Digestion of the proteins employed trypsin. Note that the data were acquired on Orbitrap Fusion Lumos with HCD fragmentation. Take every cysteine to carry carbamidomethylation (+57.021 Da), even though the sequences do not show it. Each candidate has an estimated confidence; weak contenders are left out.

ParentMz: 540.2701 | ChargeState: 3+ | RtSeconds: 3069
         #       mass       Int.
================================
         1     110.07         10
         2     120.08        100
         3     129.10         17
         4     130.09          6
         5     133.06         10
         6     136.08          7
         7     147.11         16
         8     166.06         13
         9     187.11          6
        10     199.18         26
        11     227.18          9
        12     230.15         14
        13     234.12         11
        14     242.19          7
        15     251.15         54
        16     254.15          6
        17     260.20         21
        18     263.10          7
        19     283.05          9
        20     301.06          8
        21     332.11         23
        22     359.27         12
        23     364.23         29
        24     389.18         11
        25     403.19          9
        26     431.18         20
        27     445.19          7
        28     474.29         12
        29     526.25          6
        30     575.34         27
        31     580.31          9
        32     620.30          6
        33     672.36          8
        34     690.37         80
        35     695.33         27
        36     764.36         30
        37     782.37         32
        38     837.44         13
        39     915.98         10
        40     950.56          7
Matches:
#1 IHLTDDSFDTDVLK - 0.99
Modifications: none; Theoretical neutral mass: 1617.7886 Da; Matched intensity: 76%; Bond coverage: 11 of 13; Termini: one end was not made by the enzyme
Peak annotations: immonium H (110.07); immonium F (120.08); y1-H2O+ (129.10); y1-NH3+ (130.09); y1+ (147.11); y2-H2O+ (242.19); b2+ (251.15); y2+ (260.20); internal FD (263.10); internal TDD (332.11); y3+ (359.27); b3+ (364.23); internal DTDV (431.18); y4+ (474.29); y5+ (575.34); b5+ (580.31); y6-H2O+ (672.36); y6+ (690.37); b6+ (695.33); b7-H2O+ (764.36); b7+ (782.37); y7+ (837.44)